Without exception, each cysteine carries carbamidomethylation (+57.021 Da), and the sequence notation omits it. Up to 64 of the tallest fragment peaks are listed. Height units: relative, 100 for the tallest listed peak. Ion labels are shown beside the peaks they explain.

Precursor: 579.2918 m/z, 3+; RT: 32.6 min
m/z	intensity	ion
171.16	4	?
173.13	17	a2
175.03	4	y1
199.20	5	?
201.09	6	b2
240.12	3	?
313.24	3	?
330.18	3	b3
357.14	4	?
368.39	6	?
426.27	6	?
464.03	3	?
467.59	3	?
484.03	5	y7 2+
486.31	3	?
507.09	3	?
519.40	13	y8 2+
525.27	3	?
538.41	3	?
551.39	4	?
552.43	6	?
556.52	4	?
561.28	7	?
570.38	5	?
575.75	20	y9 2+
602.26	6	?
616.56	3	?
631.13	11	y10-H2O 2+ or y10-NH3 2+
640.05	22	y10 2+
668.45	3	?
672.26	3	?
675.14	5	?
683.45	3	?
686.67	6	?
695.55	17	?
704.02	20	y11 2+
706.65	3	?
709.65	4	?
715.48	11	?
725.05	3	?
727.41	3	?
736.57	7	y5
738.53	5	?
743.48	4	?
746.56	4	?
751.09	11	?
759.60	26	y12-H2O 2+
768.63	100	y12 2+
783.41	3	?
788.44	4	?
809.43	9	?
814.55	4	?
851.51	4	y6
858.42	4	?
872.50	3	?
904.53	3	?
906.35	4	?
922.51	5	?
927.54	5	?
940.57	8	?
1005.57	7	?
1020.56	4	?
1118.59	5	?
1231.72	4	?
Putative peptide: SIEQQLADDYIERR
Match confidence: 99%
Calculated monoisotopic mass: 1734.8537 Da | Matched intensity: 52% | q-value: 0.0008 | Neutral mass: 1734.854 Da | Order taken from the database: S1-I2, Y10-R13

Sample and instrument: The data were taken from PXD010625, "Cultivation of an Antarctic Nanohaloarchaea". The study cultivates the Antarctic nanohaloarchaeon Candidatus Nanohaloarchaeum antarcticus and shows it depends on the haloarchaeal host Halorubrum lacusprofundi. Proteomics of an enrichment co-culture rich in the nanohaloarchaeon assessed its metabolic pathways and the very large SPEARE protein. Protein from one culture was separated by gel electrophoresis into molecular-weight slices, and each slice was analysed. Sample conditions: run type: fraction series; organism: Candidatus Nanohaloarchaeum antarcticus with Halorubrum lacusprofundi (enrichment co-culture); material: cells (whole cell protein extract); extract: SDS-PAGE gel slice, in-gel trypsin digest; fraction: gel slice 95-175 kDa. Proteins were proteolysed with trypsin. The instrument was Orbitrap Fusion Lumos. Fragment tolerance: 0.5 m/z.